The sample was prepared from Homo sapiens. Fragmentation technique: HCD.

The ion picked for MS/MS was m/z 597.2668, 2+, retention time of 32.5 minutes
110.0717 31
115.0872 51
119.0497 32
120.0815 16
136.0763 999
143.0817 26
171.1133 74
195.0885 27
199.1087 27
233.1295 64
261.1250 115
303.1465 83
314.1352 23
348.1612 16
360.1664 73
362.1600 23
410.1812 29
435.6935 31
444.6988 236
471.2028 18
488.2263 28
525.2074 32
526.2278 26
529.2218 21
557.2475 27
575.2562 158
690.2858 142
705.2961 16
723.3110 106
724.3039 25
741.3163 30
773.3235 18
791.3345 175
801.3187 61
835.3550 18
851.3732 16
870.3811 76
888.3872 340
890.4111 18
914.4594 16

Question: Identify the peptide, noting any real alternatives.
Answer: AAYPTDSQGHF (99%)

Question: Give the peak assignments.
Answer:
| m/z | ion |
|---|---|
| 110.0717 | H immonium |
| 115.0872 | a2+ |
| 120.0815 | F immonium |
| 136.0763 | Y immonium |
| 143.0817 | b2+ |
| 171.1133 | internal-PT-CO |
| 195.0885 | internal-GH |
| 199.1087 | internal-PT |
| 233.1295 | internal-YP-CO |
| 261.1250 | internal-YP |
| 303.1465 | y2+ |
| 314.1352 | internal-PTD |
| 360.1664 | y3+ |
| 410.1812 | internal-SQGH |
| 435.6935 | y8-H2O++ |
| 444.6988 | y8++ |
| 471.2028 | y4-NH3+ |
| 488.2263 | y4+ |
| 526.2278 | y9++ |
| 557.2475 | y5-H2O+ |
| 575.2562 | y5+ |
| 690.2858 | y6+ |
| 773.3235 | y7-H2O+ |
| 791.3345 | y7+ |
| 870.3811 | y8-H2O+ |
| 888.3872 | y8+ |

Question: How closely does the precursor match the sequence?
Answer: Since the calculated m/z is 597.2647, the error works out to +3.5 ppm.

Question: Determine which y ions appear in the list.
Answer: y2, y3, y4, y5, y6, y7, y8 and y9.

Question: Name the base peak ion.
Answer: At m/z 136.0763: Y immonium, corresponding to the immonium ion of tyrosine.

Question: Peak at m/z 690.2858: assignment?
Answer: Peak m/z 690.2858 -> y6+: the last 6 residues (DSQGHF), charge 1+.